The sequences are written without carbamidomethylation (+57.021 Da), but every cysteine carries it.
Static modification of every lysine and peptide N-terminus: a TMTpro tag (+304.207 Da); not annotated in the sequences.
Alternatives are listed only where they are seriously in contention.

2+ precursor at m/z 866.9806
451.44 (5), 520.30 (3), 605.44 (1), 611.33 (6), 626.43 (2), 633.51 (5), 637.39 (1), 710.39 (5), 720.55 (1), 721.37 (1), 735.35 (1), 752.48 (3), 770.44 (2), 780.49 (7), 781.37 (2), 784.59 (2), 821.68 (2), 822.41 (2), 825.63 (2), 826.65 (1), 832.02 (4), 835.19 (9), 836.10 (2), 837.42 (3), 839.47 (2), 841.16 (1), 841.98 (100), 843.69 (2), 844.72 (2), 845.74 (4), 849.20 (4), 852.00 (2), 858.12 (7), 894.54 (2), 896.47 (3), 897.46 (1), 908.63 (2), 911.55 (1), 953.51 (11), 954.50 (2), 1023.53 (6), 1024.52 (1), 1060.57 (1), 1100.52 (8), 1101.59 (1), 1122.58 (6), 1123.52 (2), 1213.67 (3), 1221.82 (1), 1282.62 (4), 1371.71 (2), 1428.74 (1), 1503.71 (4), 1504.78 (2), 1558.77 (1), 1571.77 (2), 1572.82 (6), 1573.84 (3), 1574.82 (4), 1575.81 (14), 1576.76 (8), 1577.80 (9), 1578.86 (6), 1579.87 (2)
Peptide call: GGTLFGGEVCK
Assignment confidence: near certain, 99%
Monoisotopic mass: 1731.9475 Da | Precursor mass error: -0.5 ppm | Protein match: Lamina-associated polypeptide 2, isoform alpha (TMPO, P42166) | Residues: 675-685 | Organism: Homo sapiens | Observed mass: 1731.947 Da | Stretches of unproven order: G2-T3
Fragment matches:
451.44 5 y1
520.30 3 b3
605.44 1 ?
611.33 6 y2
626.43 2 ?
633.51 5 b4
637.39 1 ?
710.39 5 y3
720.55 1 ?
721.37 1 ?
735.35 1 ?
752.48 3 a5
770.44 2 ?
780.49 7 b5
781.37 2 b5 isotope
784.59 2 ?
821.68 2 ?
822.41 2 ?
825.63 2 ?
826.65 1 ?
832.02 4 ?
835.19 9 ?
836.10 2 ?
837.42 3 b6
839.47 2 y4
841.16 1 ?
841.98 100 ?
843.69 2 ?
844.72 2 ?
845.74 4 ?
849.20 4 ?
852.00 2 ?
858.12 7 precursor-H2O^2+
894.54 2 ?
896.47 3 y5
897.46 1 y5 isotope
908.63 2 ?
911.55 1 ?
953.51 11 y6
954.50 2 y6 isotope
1023.53 6 b8
1024.52 1 b8 isotope
1060.57 1 ?
1100.52 8 y7
1101.59 1 y7 isotope
1122.58 6 b9
1123.52 2 b9 isotope
1213.67 3 y8
1221.82 1 ?
1282.62 4 b10
1371.71 2 y10
1428.74 1 ?
1503.71 4 ?
1504.78 2 ?
1558.77 1 ?
1571.77 2 ?
1572.82 6 ?
1573.84 3 ?
1574.82 4 ?
1575.81 14 ?
1576.76 8 ?
1577.80 9 ?
1578.86 6 ?
1579.87 2 ?

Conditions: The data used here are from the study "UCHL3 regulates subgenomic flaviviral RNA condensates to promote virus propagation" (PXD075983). Sample from Homo sapiens. Digestion enzyme: trypsin. The fragmentation method was CID, and the measurements were made on Q Exactive HF. Low-resolution MS/MS; allow 0.5 m/z on fragment masses.